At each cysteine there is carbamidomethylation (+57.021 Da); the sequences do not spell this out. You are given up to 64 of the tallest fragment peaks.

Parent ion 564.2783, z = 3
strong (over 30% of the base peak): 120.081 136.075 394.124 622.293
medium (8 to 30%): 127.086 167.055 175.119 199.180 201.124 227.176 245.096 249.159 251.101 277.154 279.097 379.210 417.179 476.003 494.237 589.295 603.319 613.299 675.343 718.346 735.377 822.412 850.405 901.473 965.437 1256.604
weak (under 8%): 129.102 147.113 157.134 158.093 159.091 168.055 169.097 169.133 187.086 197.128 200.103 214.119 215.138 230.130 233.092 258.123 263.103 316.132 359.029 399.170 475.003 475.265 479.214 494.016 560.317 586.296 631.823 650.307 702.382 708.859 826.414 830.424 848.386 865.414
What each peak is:
120.081,immonium F
158.093,y1-NH3
175.119,y1
214.119,b3
475.265,y3
586.296,y5-NH3
603.319,y5
718.346,y6
826.414,b9
848.386,y7-NH3
865.414,y7
Candidate: GGVPM[Oxidation]ATPVFDGAK[Carbamyl]ER (0.40)
Observed mass: 1689.813 Da

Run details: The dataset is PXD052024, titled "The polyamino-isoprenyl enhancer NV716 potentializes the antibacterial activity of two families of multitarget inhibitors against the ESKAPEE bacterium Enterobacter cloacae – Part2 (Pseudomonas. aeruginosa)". The sample under study is from Pseudomonas aeruginosa BWHPSA046. Recorded for this sample: strain: PAO1; material: total cell lysate; extract: streptavidin enrichment of desthiobiotin-clicked proteins. Digested with trypsin. The mass spectrometer was Q Exactive Plus. Processing: isotope clusters collapsed and converted to charge 1; other peaks left as measured.